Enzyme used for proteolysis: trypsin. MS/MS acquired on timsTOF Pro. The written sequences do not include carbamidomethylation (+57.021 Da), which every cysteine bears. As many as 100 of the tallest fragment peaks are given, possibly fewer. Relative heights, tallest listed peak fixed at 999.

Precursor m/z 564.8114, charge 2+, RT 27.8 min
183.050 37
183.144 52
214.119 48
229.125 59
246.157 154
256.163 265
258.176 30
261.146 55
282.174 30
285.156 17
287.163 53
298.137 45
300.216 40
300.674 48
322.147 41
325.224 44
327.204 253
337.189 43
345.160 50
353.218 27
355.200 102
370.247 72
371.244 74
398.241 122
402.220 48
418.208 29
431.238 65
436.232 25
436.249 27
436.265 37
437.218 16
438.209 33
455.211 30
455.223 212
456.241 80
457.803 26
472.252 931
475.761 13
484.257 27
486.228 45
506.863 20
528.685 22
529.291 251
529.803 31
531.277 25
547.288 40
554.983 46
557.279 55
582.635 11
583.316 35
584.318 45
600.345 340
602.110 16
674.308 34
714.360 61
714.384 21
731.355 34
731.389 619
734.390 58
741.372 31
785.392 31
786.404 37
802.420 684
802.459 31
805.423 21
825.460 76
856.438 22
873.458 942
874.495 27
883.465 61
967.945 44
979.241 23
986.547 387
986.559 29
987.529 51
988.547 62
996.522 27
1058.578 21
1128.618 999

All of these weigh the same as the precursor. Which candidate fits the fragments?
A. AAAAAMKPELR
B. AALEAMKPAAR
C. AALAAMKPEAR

Option C. b and y ions matched to peaks: 4 for A, 8 for B and 13 for C.

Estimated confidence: very high
Fragment matches: precursor 1128.618; y8 873.458; y4 472.252; y7 802.420; y6 731.389; y9 986.547; y5 600.345; b3 256.163; b4 327.204; y10++ 529.291; y4-NH3 455.223; y2 246.157; b5 398.241; internal KPE 355.200; a5 370.247; y6-NH3 714.360; b9 883.465; y5++ 300.674; internal PEA 298.137; internal KPE-H2O 337.189; y5-NH3 583.316; y7-NH3 785.392; y8-NH3 856.438